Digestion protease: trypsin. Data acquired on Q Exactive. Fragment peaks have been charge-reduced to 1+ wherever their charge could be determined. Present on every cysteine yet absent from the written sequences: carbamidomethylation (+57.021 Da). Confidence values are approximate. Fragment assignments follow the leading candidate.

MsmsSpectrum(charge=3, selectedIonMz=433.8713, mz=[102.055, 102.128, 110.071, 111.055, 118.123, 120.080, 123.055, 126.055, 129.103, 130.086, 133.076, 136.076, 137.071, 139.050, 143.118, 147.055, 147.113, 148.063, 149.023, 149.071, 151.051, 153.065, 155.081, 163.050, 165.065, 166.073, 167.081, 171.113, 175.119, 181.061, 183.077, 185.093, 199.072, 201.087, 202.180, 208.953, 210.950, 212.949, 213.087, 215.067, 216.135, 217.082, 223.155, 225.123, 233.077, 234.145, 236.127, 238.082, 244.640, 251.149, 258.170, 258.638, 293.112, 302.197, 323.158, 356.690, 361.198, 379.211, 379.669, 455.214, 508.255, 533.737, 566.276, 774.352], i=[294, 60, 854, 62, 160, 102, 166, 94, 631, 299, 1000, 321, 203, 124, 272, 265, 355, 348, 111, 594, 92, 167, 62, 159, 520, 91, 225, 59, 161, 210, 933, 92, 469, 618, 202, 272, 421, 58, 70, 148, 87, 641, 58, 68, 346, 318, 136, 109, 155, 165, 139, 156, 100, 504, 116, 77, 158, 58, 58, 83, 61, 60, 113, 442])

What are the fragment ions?
mz,ion
147.11,y1 +K
234.15,y2 +S
251.15,b2 +HL
379.21,b3 +Q
258.64,b4²⁺ +H
323.16,b5²⁺ +E
774.35,b6 +E
533.74,b8²⁺ +YE
129.10,y1-H2O
130.09,y1-NH3
216.14,y2-H2O
361.20,b3-H2O
223.16,a2
508.26,int LQHE
102.06,imm. E
110.07,imm. H
136.08,imm. Y

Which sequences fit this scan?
{"HLQHEEYESK": "99%"}

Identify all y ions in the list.
y1 and y2.